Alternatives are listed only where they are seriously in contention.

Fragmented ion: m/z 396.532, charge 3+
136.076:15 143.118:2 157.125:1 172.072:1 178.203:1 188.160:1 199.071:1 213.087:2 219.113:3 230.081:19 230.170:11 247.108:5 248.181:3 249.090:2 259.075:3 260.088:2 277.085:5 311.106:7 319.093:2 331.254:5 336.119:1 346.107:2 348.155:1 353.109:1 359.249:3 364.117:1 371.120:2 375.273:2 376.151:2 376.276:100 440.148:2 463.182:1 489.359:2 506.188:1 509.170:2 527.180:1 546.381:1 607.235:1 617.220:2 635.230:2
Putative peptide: YM[Oxidation]ESDGIK[TMT6plex] (0.99)
Monoisotopic mass: 1186.5743 Da
Bond coverage: 6 of 7
Source protein: Carbamoyl-phosphate synthase [ammonia], mitochondrial (Cps1, Q8C196)
Protein's organism: Mus musculus
Fragment matches: 376.276 = y1, 489.359 = y2, 546.381 = y3, 311.106 = b2, 440.148 = b3, 527.180 = b4, 359.249 = y1-NH3, 247.108 = b2-CH4SO, 376.151 = b3-CH4SO, 463.182 = b4-CH4SO, 509.170 = b4-H2O, 635.230 = b6-CH4SO, 249.090 = internal M[Oxidation]E-CO, 259.075 = internal M[Oxidation]E-H2O, 260.088 = internal SDG, 277.085 = internal M[Oxidation]E, 346.107 = internal M[Oxidation]ES-H2O, 364.117 = internal M[Oxidation]ES, 136.076 = Y immonium, 230.170 = tag ion

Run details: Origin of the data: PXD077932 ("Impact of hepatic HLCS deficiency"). Source organism: Mus musculus. Conditions of this sample: run type: fraction series; material: liver; genotype: Hlcs floxed; time: 24 h fasted; tmt mix: eGFP-injected control and iCre-injected Hlcs liver knockout; fraction: 13. The proteins were cleaved with trypsin. These are HCD spectra acquired on Orbitrap Fusion Lumos.